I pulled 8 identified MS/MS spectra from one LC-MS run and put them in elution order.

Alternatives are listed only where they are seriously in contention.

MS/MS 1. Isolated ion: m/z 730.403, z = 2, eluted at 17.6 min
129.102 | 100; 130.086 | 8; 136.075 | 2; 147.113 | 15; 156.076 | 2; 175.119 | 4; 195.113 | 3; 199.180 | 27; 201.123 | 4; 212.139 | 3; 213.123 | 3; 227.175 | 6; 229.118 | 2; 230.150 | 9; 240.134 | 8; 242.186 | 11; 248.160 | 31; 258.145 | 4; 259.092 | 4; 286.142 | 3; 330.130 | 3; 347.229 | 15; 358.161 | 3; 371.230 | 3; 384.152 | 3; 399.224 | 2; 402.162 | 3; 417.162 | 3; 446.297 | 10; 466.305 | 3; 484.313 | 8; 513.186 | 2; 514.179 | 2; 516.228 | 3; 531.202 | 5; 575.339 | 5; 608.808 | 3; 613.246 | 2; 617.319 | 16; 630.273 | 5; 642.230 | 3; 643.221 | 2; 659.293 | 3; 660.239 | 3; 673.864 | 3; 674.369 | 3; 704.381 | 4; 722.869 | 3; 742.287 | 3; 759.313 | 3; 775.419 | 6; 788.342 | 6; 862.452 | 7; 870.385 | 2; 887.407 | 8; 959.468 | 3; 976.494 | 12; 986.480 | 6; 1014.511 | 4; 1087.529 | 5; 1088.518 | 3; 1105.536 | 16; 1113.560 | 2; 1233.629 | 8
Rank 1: ILKENSAEEVVTK
Estimated confidence: secure, 99%
Also possible: none
Chemical formula: C63H110N16O23 | Theoretical neutral mass: 1458.7930 Da
Peak annotations: y1-H2O at 129.10, y1-NH3 at 130.09, y1 at 147.11, a2 at 199.18, VT internal at 201.12, b2 at 227.18, EV internal at 229.12, y2-H2O at 230.15, KE-H2O internal at 240.13, LK internal at 242.19, y2 at 248.16, KE internal at 258.15, EE internal at 259.09, AEE internal at 330.13, y3 at 347.23, EEV internal at 358.16, LKE internal at 371.23, ENSA internal at 402.16, SAEE internal at 417.16, y4 at 446.30, b4-H2O at 466.31, b4 at 484.31, y5 at 575.34, y11-NH3++ at 608.81, y11++ at 617.32, y12++ at 673.86, y12++ 13C at 674.37, y6 at 704.38, y7 at 775.42, y8 at 862.45, y9-NH3 at 959.47, y9 at 976.49, b9 at 1014.51, y10-H2O at 1087.53, y10-NH3 at 1088.52, y10 at 1105.54, y11 at 1233.63

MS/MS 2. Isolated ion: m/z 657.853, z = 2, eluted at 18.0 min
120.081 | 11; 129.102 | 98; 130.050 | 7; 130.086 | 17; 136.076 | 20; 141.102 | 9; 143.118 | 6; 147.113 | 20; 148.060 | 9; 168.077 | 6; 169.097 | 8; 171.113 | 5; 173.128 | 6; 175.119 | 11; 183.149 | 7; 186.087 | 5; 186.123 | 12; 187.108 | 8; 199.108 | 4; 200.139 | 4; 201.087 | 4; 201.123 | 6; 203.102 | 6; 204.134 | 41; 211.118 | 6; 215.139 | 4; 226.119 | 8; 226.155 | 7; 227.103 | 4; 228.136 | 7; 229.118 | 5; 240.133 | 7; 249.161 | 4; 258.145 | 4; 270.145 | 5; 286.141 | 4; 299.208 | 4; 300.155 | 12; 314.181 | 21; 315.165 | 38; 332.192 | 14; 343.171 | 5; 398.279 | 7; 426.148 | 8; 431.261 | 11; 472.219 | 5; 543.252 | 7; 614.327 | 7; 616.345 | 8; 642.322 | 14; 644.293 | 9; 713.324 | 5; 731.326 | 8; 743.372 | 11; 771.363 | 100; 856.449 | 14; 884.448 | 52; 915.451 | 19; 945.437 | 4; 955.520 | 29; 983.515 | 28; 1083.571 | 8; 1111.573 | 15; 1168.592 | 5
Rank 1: ARDEAVEIVQGK
Estimated confidence: secure, 99%
Also possible: none
Chemical formula: C55H95N17O20 | Theoretical neutral mass: 1313.6939 Da | Protein match: Phospho-2-dehydro-3-deoxyheptonate aldolase (AA0117_g7698, A0A177DNZ4)
Peak annotations: y1-H2O at 129.10, y1-NH3 at 130.09, AV-CO internal at 143.12, y1 at 147.11, AV internal at 171.11, QG internal at 186.09, y2-H2O at 186.12, y2-NH3 at 187.11, VQ-CO internal at 200.14, EA internal at 201.09, VE-CO internal at 201.12, y2 at 204.13, b2-NH3 at 211.12, VQ internal at 228.14, VE internal at 229.12, EAV internal at 300.16, y3-H2O at 314.18, y3-NH3 at 315.17, y3 at 332.19, b3 at 343.17, y4 at 431.26, b4 at 472.22, b5 at 543.25, a6 at 614.33, b6 at 642.32, a7 at 743.37, b7 at 771.36, a8 at 856.45, b8 at 884.45, a9 at 955.52, b9 at 983.52, b10 at 1111.57, b11 at 1168.59

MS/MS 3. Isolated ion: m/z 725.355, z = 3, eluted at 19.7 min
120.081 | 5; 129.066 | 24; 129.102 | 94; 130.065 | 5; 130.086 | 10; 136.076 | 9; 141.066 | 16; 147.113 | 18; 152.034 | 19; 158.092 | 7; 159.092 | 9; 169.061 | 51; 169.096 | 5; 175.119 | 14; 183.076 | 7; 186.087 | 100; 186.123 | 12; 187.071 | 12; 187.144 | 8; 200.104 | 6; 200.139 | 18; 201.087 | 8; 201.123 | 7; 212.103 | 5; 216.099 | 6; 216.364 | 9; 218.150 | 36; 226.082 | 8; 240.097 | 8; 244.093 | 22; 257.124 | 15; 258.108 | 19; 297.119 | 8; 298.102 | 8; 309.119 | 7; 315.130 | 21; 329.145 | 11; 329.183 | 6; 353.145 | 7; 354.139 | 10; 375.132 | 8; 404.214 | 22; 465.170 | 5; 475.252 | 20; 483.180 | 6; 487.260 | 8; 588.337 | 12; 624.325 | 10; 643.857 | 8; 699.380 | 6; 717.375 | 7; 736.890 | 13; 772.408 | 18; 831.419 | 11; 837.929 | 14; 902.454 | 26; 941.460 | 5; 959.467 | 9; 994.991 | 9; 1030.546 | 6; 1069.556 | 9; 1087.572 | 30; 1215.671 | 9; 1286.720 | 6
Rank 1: GQANEMAGEAKGKANELAGEAK
Estimated confidence: secure, 99%
Also possible: none
Chemical formula: C88H148N28O34S | Theoretical neutral mass: 2173.0433 Da | Protein match: Lea domain protein (AA0117_g513, A0A177DXP4)
Peak annotations: AG internal at 129.07, y1-H2O at 129.10, y1-NH3 at 130.09, y1 at 147.11, a2 at 158.09, b2-NH3 at 169.06, EA-H2O internal at 183.08, b2 at 186.09, KG internal at 186.12, GE internal at 187.07, QA internal at 200.10, y2-H2O at 200.14, EA internal at 201.09, y2-NH3 at 201.12, NE-CO internal at 216.10, y2 at 218.15, NE-H2O internal at 226.08, b3-NH3 at 240.10, NE internal at 244.09, b3 at 257.12, AGE internal at 258.11, ANE-H2O internal at 297.12, ANE internal at 315.13, AGEA internal at 329.15, y3-H2O at 329.18, b4-NH3 at 354.14, NEM internal at 375.13, y4 at 404.21, y5 at 475.25, b5-NH3 at 483.18, y6 at 588.34, y13++ at 643.86, y7 at 717.38, y15++ at 736.89, y16++ at 772.41, y8 at 831.42, y17++ at 837.93, y9 at 902.45, y19++ at 959.47, y20++ at 994.99, y10 at 1030.55, y11-H2O at 1069.56, y11 at 1087.57, y12 at 1215.67, y13 at 1286.72

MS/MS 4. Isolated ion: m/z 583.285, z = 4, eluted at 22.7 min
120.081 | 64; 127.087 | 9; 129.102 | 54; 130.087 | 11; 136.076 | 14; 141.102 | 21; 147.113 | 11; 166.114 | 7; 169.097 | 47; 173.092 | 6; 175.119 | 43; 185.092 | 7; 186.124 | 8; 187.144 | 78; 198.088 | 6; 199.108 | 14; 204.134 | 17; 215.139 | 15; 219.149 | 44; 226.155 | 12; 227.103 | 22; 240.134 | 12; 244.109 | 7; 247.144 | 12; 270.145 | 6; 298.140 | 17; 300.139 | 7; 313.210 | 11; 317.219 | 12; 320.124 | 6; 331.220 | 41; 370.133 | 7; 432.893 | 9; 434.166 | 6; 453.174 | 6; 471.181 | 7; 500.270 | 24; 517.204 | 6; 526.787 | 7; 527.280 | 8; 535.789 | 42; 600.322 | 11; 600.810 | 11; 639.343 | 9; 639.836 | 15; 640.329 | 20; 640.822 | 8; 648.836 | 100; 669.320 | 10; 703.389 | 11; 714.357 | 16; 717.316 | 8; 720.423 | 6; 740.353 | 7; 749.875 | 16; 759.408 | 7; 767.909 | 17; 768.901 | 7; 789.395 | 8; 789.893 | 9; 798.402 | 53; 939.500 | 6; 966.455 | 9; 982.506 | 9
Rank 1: VFGDNTTPAMPEAPKQEADRR
Estimated confidence: probable, 90%
Also possible: none
Chemical formula: C98H156N30O34S | Theoretical neutral mass: 2329.1121 Da | Protein match: Conidiation-specific expression protein (AA0117_g7277, A0A177DET5)
Peak annotations: Imm-F at 120.08, PA-CO internal at 141.10, y2++ at 166.11, PA internal at 169.10, y1 at 175.12, TP internal at 199.11, a2 at 219.15, PK internal at 226.16, PE internal at 227.10, b2 at 247.14, TPA internal at 270.15, PEA internal at 298.14, PAM internal at 300.14, y2-H2O at 313.21, FGD internal at 320.12, y2 at 331.22, y11+++ at 432.89, FGDN internal at 434.17, y8++ at 500.27, y9-H2O++ at 526.79, y9-NH3++ at 527.28, y9++ at 535.79, y11-H2O++ at 639.84, y11-NH3++ at 640.33, y11++ at 648.84, PKQEAD internal at 669.32, y12++ at 714.36, b7-H2O at 717.32, y13++ at 749.88, y14-H2O++ at 789.40, y14-NH3++ at 789.89, y14++ at 798.40, y8-NH3 at 982.51

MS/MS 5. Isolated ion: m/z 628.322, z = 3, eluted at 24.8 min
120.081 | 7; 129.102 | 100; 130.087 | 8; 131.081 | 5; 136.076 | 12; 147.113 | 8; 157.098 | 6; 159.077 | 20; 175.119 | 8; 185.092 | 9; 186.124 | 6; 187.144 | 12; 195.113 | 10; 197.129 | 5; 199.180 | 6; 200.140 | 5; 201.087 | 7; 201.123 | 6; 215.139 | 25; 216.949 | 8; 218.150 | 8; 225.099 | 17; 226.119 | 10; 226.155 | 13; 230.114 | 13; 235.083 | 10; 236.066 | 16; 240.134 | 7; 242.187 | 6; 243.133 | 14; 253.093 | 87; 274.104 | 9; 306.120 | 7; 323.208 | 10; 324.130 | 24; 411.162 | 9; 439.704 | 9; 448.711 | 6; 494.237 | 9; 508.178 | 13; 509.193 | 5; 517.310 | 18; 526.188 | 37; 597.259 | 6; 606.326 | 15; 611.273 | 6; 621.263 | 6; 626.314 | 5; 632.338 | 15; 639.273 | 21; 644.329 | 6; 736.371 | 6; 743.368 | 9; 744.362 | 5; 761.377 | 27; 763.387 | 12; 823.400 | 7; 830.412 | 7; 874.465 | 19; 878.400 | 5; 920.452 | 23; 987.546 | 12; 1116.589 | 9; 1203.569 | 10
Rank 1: DHASDIKELIEDGNKAK
Estimated confidence: secure, 99%
Also possible: none
Chemical formula: C79H131N23O30 | Theoretical neutral mass: 1881.9432 Da
Peak annotations: y1-H2O at 129.10, y1-NH3 at 130.09, AS-CO internal at 131.08, y1 at 147.11, AS internal at 159.08, y2-H2O at 200.14, y2-NH3 at 201.12, EL-CO internal at 215.14, y2 at 218.15, a2 at 225.10, b2-H2O at 235.08, IK internal at 242.19, EL internal at 243.13, b2 at 253.09, ASD internal at 274.10, b3-H2O at 306.12, b3 at 324.13, b4 at 411.16, b8-H2O++ at 439.70, b8++ at 448.71, b5-H2O at 508.18, y5 at 517.31, b5 at 526.19, b6-H2O at 621.26, b11++ at 626.31, y6 at 632.34, b6 at 639.27, y7-H2O at 743.37, y7 at 761.38, y8 at 874.47, b8-H2O at 878.40, y9 at 987.55, y10 at 1116.59

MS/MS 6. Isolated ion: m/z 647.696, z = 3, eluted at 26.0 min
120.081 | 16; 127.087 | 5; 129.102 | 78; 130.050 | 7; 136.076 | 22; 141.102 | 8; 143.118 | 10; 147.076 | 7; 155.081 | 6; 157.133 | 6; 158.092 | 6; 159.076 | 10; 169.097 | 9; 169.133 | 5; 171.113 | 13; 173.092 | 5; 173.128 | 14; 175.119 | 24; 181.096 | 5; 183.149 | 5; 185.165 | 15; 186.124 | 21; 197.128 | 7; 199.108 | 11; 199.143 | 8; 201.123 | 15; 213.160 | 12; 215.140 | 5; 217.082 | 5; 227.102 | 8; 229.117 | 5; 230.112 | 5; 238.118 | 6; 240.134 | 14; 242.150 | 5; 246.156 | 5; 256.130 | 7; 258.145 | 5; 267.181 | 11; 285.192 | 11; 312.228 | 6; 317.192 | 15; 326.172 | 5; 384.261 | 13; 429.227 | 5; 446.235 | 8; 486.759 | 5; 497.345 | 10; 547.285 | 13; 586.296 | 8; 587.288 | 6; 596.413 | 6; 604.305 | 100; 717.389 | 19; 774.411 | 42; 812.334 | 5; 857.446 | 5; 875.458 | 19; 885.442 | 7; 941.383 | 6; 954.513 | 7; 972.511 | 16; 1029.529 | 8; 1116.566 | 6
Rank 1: GKVVIVTGASGPTGIGTEAAR
Estimated confidence: secure, 99%
Also possible: none
Chemical formula: C83H145N25O28 | Theoretical neutral mass: 1940.0691 Da
Peak annotations: GP-CO internal at 127.09, GI-CO internal at 143.12, GP internal at 155.08, y1-NH3 at 158.09, TG internal at 159.08, b2-NH3 at 169.10, GI internal at 171.11, VT-CO internal at 173.13, y1 at 175.12, PT-H2O internal at 181.10, VI-CO internal at 185.17, b2 at 186.12, PT internal at 199.11, VV internal at 199.14, VT internal at 201.12, VI internal at 213.16, TGA internal at 230.11, GPT-H2O internal at 238.12, VTG-H2O internal at 240.13, y2 at 246.16, GPT internal at 256.13, VTG internal at 258.15, b3-H2O at 267.18, b3 at 285.19, VVI internal at 312.23, y3 at 317.19, b4 at 384.26, y9-H2O++ at 429.23, y4 at 446.24, y10++ at 486.76, b5 at 497.35, y5 at 547.29, y6-H2O at 586.30, b6 at 596.41, y6 at 604.31, y7 at 717.39, y8 at 774.41, y9-H2O at 857.45, y9 at 875.46, y10 at 972.51, y11 at 1029.53, y12 at 1116.57

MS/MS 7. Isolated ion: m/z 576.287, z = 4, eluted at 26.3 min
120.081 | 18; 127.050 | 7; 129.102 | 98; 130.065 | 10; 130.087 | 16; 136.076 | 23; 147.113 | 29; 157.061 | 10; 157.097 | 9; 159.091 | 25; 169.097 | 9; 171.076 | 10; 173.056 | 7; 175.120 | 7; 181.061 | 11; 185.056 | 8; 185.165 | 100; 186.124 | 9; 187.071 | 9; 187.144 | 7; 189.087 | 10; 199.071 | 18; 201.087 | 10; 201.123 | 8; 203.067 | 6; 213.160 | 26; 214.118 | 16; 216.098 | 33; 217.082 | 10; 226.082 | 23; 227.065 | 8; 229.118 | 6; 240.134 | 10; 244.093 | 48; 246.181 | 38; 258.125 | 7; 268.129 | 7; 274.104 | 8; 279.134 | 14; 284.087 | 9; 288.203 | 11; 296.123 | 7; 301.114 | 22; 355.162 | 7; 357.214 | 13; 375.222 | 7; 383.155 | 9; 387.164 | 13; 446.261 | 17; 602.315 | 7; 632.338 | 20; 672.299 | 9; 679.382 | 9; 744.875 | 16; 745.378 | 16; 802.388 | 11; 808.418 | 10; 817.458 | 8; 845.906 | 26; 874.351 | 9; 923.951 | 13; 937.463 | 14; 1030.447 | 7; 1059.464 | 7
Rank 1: IVNEGVSDAVDRDDGKWAEVK
Estimated confidence: secure, 99%
Also possible: none
Chemical formula: C98H156N28O36 | Theoretical neutral mass: 2301.1237 Da
Peak annotations: y1-H2O at 129.10, y1-NH3 at 130.09, y1 at 147.11, Imm-W at 159.09, a2 at 185.17, b2 at 213.16, y2 at 246.18, SDA internal at 274.10, NEG internal at 301.11, y3-H2O at 357.21, y3 at 375.22, DRD internal at 387.16, y4 at 446.26, y10++ at 602.32, y5 at 632.34, y13++ at 744.88, y13++ 13C at 745.38, y14++ at 802.39, y7 at 817.46, y15++ at 845.91, y17++ at 923.95

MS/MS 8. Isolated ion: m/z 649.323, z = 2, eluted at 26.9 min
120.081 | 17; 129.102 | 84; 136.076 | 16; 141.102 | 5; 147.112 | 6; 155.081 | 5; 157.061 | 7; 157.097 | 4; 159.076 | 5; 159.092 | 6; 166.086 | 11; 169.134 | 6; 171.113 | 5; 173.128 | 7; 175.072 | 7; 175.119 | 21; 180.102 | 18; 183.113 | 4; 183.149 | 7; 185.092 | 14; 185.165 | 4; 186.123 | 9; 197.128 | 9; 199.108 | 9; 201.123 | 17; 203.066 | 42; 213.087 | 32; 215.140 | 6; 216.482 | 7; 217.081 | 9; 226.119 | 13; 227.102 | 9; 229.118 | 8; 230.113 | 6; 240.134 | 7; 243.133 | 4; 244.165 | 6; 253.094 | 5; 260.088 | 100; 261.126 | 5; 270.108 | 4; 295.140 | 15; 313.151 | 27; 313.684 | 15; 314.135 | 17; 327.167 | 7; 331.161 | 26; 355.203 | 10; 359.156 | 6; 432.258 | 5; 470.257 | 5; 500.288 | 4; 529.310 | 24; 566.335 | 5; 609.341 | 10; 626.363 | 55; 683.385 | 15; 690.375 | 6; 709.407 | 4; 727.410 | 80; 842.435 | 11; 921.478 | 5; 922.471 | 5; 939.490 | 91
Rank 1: SDGVPDTPPGLSR
Estimated confidence: secure, 99%
Also possible: none
Chemical formula: C54H88N16O21 | Theoretical neutral mass: 1296.6310 Da
Peak annotations: GV-CO internal at 129.10, PG internal at 155.08, GV internal at 157.10, VP-CO internal at 169.13, GL internal at 171.11, LS-CO internal at 173.13, a2 at 175.07, y1 at 175.12, LS-H2O internal at 183.11, PD-CO internal at 185.09, VP internal at 197.13, TP internal at 199.11, LS internal at 201.12, b2 at 203.07, PD internal at 213.09, DT internal at 217.08, b3 at 260.09, y6++ at 313.68, PDT internal at 314.14, a4 at 331.16, y7-H2O++ at 355.20, b4 at 359.16, y4 at 432.26, y5 at 529.31, y6-NH3 at 609.34, y6 at 626.36, y7 at 727.41, y8 at 842.44, y9-H2O at 921.48, y9-NH3 at 922.47, y9 at 939.49

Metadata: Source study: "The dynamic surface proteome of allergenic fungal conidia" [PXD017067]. Conditions of this sample: organism: Alternaria alternata; material: resting conidia. Digestion protease: trypsin. Recorded on Q Exactive.